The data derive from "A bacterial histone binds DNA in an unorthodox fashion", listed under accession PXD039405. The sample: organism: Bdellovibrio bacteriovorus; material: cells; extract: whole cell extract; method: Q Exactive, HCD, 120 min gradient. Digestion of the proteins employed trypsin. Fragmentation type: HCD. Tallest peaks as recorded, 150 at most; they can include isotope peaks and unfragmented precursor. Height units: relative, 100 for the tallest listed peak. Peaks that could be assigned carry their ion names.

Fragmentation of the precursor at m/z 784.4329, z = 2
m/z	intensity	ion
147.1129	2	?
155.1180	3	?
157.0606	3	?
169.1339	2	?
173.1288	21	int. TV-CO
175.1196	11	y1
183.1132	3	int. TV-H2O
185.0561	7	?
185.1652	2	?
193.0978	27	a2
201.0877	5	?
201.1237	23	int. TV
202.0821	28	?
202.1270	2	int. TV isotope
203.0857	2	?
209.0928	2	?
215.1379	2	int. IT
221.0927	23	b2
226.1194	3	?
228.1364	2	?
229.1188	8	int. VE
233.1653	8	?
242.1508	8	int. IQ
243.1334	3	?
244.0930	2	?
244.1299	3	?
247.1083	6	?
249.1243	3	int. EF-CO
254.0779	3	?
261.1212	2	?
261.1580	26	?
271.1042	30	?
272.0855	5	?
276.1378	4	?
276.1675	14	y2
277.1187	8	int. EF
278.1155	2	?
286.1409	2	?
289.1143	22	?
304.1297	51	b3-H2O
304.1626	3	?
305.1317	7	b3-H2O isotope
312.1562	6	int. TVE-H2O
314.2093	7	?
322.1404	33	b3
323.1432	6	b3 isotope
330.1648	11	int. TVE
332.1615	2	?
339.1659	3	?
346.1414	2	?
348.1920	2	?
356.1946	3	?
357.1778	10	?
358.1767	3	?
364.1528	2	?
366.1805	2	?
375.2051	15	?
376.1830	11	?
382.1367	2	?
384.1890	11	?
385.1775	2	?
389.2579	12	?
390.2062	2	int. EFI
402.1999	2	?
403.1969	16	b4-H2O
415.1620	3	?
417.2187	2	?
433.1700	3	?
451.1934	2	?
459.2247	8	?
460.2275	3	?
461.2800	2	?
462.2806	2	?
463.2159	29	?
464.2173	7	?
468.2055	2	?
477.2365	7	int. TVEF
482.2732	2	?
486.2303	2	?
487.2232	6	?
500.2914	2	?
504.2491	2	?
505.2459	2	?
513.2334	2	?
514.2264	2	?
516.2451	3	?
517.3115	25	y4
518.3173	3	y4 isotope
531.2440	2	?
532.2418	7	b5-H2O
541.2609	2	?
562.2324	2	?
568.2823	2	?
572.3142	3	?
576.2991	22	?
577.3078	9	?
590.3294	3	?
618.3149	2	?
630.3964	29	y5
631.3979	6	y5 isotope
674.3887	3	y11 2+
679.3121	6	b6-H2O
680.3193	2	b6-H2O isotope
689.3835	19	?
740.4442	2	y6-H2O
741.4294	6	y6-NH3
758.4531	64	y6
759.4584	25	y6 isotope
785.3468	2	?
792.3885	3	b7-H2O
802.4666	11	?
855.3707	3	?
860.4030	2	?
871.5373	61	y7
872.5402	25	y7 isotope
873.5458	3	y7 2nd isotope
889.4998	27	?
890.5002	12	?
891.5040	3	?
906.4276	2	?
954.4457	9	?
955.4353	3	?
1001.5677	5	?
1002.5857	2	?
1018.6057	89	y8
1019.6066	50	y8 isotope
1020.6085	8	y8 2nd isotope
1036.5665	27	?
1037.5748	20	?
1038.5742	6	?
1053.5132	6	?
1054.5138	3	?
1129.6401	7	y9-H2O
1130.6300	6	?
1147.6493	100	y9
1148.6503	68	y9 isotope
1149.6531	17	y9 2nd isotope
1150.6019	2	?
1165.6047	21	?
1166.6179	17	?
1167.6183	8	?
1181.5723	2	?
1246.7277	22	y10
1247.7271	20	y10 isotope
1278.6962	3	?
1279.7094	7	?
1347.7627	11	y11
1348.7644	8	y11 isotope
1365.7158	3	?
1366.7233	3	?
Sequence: GYTVEFIQIQITR
How sure: 90%
Competing matches: none found
Mods: none; Chemical formula: C72H114N18O21; Calculated mass: 1566.8406 Da; Error: +6.8 ppm; Intensity explained: 60%; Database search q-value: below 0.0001; Organism: Bdellovibrio bacteriovorus; Precursor neutral mass: 1566.851 Da